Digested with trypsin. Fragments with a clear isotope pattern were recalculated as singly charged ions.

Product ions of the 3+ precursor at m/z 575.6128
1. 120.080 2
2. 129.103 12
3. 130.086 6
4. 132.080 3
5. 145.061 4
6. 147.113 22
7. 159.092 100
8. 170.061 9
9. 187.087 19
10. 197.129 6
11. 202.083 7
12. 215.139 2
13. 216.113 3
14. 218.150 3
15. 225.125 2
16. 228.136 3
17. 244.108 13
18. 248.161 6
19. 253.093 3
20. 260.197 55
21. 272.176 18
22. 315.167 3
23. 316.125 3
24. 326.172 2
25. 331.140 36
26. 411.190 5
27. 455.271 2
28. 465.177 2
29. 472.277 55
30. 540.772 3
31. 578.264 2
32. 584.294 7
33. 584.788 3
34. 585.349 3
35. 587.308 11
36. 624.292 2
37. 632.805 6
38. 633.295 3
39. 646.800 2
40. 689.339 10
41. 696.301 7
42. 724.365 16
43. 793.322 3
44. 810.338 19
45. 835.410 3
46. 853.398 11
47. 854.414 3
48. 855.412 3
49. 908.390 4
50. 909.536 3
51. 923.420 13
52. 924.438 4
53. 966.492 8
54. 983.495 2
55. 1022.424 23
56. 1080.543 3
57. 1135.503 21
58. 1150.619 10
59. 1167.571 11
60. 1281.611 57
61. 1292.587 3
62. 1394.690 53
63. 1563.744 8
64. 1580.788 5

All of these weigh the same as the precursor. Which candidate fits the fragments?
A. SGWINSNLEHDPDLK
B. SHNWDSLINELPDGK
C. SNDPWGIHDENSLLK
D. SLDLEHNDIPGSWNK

Option A, SGWINSNLEHDPDLK.

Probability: 0.99
Identified fragments: 129.10 y1-H2O; 130.09 y1-NH3; 145.06 b2; 147.11 y1; 159.09 Imm-W; 202.08 int NS; 216.11 int GW-CO; 228.14 int IN; 244.11 int GW; 253.09 int HD; 260.20 y2; 315.17 int INS; 316.13 int NSN; 326.17 int PDL; 331.14 b3; 465.18 int HDPD; 472.28 y4; 540.77 y9^2+; 584.29 y10^2+; 587.31 y5; 632.81 y11-NH3^2+; 689.34 y12-NH3^2+; 724.37 y6; 835.41 y7-H2O; 853.40 y7; 854.41 b8-H2O; 855.41 b8-NH3; 966.49 y8; 1080.54 y9; 1167.57 y10; 1281.61 y11; 1394.69 y12; 1563.74 y13-NH3; 1580.79 y13